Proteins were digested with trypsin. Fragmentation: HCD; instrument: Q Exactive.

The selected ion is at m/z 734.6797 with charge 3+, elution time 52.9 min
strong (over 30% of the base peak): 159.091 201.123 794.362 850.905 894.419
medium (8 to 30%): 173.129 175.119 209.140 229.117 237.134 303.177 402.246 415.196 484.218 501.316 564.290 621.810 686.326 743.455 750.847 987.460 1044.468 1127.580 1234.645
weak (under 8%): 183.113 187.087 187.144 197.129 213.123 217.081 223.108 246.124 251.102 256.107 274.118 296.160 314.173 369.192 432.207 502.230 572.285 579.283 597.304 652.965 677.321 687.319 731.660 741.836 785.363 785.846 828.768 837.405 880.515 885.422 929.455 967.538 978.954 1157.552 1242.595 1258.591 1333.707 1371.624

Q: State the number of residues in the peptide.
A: It contains 17 residues.

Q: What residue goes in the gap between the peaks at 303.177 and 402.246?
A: The spacing comes out at 99.069. That corresponds to valine (V), residue mass 99.068.

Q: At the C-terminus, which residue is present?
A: It is arginine (R).

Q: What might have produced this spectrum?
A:
- DLWSLSEEDC[Carbamidomethyl]SHK[GG]VVQR (99%)

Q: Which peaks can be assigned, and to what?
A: 175.119 = y1, 303.177 = y2, 402.246 = y3, 501.316 = y4, 743.455 = y5, 880.515 = y6, 967.538 = y7, 1127.580 = y8, 564.290 = y8 2+, 1242.595 = y9, 621.810 = y9 2+, 686.326 = y10 2+, 750.847 = y11 2+, 794.362 = y12 2+, 850.905 = y13 2+, 894.419 = y14 2+, 987.460 = y15 2+, 229.117 = b2, 415.196 = b3, 502.230 = b4, 677.321 = y10-H2O 2+, 741.836 = y11-H2O 2+, 785.363 = y12-H2O 2+, 785.846 = y12-NH3 2+, 885.422 = y14-H2O 2+, 978.954 = y15-NH3 2+, 484.218 = b4-H2O, 597.304 = b5-H2O, 201.123 = a2, 217.081 = internal SE, 246.124 = internal WS-CO, 256.107 = internal WS-H2O, 274.118 = internal WS, 159.091 = Imm-W

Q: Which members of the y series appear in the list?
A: y1, y2, y3, y4, y5, y6, y7, y8, y9, y10, y11, y12, y13, y14 and y15.

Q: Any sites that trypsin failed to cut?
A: The peptide contains none.